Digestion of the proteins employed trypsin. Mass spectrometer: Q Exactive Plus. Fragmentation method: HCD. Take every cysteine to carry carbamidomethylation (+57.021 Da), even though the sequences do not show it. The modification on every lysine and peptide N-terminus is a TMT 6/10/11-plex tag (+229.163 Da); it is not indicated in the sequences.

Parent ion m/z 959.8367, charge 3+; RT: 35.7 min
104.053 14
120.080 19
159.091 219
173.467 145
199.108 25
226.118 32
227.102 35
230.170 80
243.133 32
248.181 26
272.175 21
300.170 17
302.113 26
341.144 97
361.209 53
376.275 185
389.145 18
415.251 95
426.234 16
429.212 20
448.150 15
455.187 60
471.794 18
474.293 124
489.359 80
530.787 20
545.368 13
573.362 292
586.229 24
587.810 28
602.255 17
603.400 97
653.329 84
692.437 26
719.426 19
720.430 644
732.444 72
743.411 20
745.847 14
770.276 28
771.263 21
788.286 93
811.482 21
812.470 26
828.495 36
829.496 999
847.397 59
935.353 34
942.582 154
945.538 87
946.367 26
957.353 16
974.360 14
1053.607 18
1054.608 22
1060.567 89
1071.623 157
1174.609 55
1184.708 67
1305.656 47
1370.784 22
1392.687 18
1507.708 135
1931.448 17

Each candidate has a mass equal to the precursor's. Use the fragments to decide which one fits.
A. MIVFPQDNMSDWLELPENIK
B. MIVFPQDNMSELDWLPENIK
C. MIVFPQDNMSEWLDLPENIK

A fits best. b and y ions that find a matching peak: 22 for A, 18 for B and 18 for C.

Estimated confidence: very high, 99%
Fragment ions: 829.496 is y5, 720.430 is b4, 573.362 is b3, 159.091 is W immonium, 376.275 is y1, 1071.623 is y7, 942.582 is y6, 1507.708 is b11, 474.293 is b2, 603.400 is y3, 341.144 is int PQD, 415.251 is y5^2, 1060.567 is b7, 945.538 is b6, 230.170 is tag ion, 489.359 is y2, 732.444 is y4, 1184.708 is y8, 455.187 is int PQDN, 1174.609 is b8, 361.209 is b1, 1305.656 is b9, 227.102 is int PE, 226.118 is int PQ, 243.133 is int LE, 692.437 is a4, 302.113 is int DW, 812.470 is y5-NH3, 199.108 is int PE-CO, 586.229 is int PQDNM, 1370.784 is y9, 1054.608 is y7-H2O iso1, 272.175 is int WL-CO, 811.482 is y5-H2O, 743.411 is y10^2, 429.212 is int WLE, 120.080 is F immonium, 1053.607 is y7-H2O, 471.794 is y6^2, 1392.687 is b10, 389.145 is int SDW, 300.170 is int WL, 448.150 is int DNMS, 104.053 is M immonium, 545.368 is a3